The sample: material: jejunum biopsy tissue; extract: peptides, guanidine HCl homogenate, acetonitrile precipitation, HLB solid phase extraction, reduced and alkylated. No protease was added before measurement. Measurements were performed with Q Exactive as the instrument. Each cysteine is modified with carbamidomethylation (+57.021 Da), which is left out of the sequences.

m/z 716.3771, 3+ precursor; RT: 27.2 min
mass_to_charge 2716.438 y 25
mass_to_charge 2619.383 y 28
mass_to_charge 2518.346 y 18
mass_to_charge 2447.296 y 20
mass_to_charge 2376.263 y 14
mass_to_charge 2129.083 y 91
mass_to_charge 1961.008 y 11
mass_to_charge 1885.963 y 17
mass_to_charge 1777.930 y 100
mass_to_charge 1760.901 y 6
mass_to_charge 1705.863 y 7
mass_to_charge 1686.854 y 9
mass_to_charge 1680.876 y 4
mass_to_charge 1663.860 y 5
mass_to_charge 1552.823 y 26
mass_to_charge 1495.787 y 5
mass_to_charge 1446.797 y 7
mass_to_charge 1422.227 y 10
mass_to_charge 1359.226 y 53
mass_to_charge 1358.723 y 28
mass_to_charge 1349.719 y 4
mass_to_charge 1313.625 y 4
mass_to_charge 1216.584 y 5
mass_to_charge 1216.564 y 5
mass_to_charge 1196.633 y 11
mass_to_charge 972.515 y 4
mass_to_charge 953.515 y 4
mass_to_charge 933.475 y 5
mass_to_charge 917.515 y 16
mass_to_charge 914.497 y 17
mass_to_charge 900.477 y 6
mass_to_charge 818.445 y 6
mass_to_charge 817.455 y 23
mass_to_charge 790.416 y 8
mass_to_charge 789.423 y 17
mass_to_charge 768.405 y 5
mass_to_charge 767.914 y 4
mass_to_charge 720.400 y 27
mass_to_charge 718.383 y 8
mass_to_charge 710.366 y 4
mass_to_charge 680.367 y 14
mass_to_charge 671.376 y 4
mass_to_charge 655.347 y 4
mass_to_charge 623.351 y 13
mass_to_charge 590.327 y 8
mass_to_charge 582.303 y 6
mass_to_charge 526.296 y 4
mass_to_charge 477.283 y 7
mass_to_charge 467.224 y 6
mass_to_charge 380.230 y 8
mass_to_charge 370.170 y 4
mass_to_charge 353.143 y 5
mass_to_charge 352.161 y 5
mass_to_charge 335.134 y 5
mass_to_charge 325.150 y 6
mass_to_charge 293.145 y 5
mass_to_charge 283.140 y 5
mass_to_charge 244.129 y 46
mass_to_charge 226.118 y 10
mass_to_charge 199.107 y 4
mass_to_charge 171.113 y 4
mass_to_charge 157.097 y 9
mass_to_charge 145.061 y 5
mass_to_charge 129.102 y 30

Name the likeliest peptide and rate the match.
QGPSPQGGNKPQGPPPPPGKPQ
Assignment confidence: 90%

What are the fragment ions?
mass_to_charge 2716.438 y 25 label ?
mass_to_charge 2619.383 y 28 label ?
mass_to_charge 2518.346 y 18 label ?
mass_to_charge 2447.296 y 20 label ?
mass_to_charge 2376.263 y 14 label ?
mass_to_charge 2129.083 y 91 label ?
mass_to_charge 1961.008 y 11 label ?
mass_to_charge 1885.963 y 17 label b20-18
mass_to_charge 1777.930 y 100 label y18
mass_to_charge 1760.901 y 6 label y18-17
mass_to_charge 1705.863 y 7 label ?
mass_to_charge 1686.854 y 9 label ?
mass_to_charge 1680.876 y 4 label y17
mass_to_charge 1663.860 y 5 label y17-17
mass_to_charge 1552.823 y 26 label y16
mass_to_charge 1495.787 y 5 label y15
mass_to_charge 1446.797 y 7 label ?
mass_to_charge 1422.227 y 10 label ?
mass_to_charge 1359.226 y 53 label ?
mass_to_charge 1358.723 y 28 label ?
mass_to_charge 1349.719 y 4 label ?
mass_to_charge 1313.625 y 4 label b14-17
mass_to_charge 1216.584 y 5 label ?
mass_to_charge 1216.564 y 5 label b13-17
mass_to_charge 1196.633 y 11 label y12
mass_to_charge 972.515 y 4 label y20-18^2
mass_to_charge 953.515 y 4 label ?
mass_to_charge 933.475 y 5 label ?
mass_to_charge 917.515 y 16 label ?
mass_to_charge 914.497 y 17 label y9
mass_to_charge 900.477 y 6 label ?
mass_to_charge 818.445 y 6 label ?
mass_to_charge 817.455 y 23 label y8
mass_to_charge 790.416 y 8 label ?
mass_to_charge 789.423 y 17 label ?
mass_to_charge 768.405 y 5 label y16-17^2
mass_to_charge 767.914 y 4 label ?
mass_to_charge 720.400 y 27 label y7
mass_to_charge 718.383 y 8 label ?
mass_to_charge 710.366 y 4 label prec-18^3
mass_to_charge 680.367 y 14 label ?
mass_to_charge 671.376 y 4 label ?
mass_to_charge 655.347 y 4 label ?
mass_to_charge 623.351 y 13 label y6
mass_to_charge 590.327 y 8 label ?
mass_to_charge 582.303 y 6 label ?
mass_to_charge 526.296 y 4 label y5
mass_to_charge 477.283 y 7 label internal PPPGK
mass_to_charge 467.224 y 6 label b5
mass_to_charge 380.230 y 8 label internal PPGK
mass_to_charge 370.170 y 4 label b4
mass_to_charge 353.143 y 5 label b4-17
mass_to_charge 352.161 y 5 label b4-18
mass_to_charge 335.134 y 5 label ?
mass_to_charge 325.150 y 6 label ?
mass_to_charge 293.145 y 5 label ?
mass_to_charge 283.140 y 5 label b3
mass_to_charge 244.129 y 46 label y2
mass_to_charge 226.118 y 10 label y2-18
mass_to_charge 199.107 y 4 label ?
mass_to_charge 171.113 y 4 label ?
mass_to_charge 157.097 y 9 label ?
mass_to_charge 145.061 y 5 label ?
mass_to_charge 129.102 y 30 label ?

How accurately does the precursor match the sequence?
That is an error of +8.2 ppm, since the calculated m/z is 716.3713.

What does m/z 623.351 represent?
m/z 623.351 is y6: the last 6 residues (PPGKPQ), charge 1+.